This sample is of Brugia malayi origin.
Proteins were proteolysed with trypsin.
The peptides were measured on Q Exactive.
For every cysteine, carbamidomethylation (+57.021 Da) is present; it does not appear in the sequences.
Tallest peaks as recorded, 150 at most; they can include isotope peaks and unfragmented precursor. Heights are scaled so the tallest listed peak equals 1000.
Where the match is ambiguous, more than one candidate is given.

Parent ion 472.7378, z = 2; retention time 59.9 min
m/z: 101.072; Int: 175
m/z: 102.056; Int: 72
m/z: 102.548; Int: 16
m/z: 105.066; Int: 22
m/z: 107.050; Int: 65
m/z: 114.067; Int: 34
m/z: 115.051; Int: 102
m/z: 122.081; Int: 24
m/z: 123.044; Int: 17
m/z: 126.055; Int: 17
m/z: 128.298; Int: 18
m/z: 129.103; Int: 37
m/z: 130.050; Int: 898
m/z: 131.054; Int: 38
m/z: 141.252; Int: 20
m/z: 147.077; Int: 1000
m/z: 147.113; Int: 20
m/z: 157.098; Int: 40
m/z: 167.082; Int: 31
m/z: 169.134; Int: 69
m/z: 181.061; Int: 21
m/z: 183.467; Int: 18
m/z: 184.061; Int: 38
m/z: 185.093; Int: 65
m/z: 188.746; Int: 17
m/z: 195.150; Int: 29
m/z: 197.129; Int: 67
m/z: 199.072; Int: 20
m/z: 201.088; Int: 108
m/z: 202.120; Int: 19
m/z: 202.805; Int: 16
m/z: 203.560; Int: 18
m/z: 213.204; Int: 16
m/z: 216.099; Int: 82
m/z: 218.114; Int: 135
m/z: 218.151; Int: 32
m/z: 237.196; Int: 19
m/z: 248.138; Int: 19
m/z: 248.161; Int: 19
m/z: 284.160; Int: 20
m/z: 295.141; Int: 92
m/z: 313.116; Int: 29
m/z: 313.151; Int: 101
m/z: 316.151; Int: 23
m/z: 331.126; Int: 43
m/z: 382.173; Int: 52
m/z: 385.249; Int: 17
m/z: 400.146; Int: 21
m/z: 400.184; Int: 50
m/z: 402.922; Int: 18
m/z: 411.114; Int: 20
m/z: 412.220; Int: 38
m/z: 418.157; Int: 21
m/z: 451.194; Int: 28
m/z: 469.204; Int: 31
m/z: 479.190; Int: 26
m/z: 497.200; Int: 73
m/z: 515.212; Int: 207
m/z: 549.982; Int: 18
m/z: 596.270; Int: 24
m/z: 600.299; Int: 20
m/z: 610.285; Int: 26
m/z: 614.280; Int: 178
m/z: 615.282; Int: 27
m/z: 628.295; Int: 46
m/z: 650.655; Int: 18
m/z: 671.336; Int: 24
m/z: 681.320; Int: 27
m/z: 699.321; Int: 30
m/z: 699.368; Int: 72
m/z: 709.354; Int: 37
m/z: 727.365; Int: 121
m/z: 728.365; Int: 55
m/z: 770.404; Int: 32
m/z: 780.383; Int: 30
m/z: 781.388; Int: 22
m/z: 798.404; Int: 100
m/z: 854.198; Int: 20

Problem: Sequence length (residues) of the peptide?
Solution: The peptide has 9 residues.

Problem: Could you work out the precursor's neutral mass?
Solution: Result 943.461 Da; calc: (m/z − 1.00728) × 2.

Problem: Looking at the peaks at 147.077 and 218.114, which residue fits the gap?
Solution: Delta = 71.037; match: alanine (A) (residue mass 71.037).

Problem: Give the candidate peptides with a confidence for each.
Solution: VPSQSDLAQ [0.99]

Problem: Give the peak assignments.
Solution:
y1 147.08
y1-NH3 130.05
internal PSQSD 515.21
b6 614.28
immonium Q 101.07
y2 218.11
b7 727.37
y2-NH3 201.09
internal PSQ 313.15
b8 798.40
internal PSQ-H2O 295.14
internal SQ 216.10
a7 699.37
a2 169.13
b2 197.13
internal PS 185.09
b7 isotope 728.37
internal PSQS 400.18
internal PSQSDL 628.30
internal QSD 331.13
internal PS-CO 157.10
b4 412.22
y1-NH3 isotope 131.05
b7-H2O 709.35
a8 770.40
internal PS-H2O 167.08
b8-H2O 780.38
internal QSD-H2O 313.12
b6 isotope 615.28
b6-H2O 596.27
internal SDL 316.15
b8-H2O isotope 781.39
internal SQSD 418.16
b3 284.16

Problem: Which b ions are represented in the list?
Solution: b2, b3, b4, b6, b7 and b8.

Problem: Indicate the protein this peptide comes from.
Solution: BMA-MYO-3 (Bma-myo-3, A0A1P6BIP7), residues 1957 to 1965.